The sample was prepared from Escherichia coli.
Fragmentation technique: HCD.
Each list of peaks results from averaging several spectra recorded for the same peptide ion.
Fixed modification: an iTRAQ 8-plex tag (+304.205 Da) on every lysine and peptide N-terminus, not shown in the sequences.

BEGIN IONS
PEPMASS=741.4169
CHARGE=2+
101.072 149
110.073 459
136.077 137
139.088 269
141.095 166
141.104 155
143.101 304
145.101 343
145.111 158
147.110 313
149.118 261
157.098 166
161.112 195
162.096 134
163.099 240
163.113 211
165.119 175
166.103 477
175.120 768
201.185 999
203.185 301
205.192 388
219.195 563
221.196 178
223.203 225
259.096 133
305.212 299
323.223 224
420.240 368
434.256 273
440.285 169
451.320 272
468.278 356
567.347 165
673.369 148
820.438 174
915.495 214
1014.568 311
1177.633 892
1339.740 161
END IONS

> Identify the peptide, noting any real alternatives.
YVLEQQIER (99%)

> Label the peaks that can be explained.
175.120,y1
673.369,y5
915.495,y7
1014.568,y8
468.278,b1
567.347,b2
440.285,a1
101.072,imm(Q)
136.077,imm(Y)
305.212,intact tag

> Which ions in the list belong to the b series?
b1 and b2.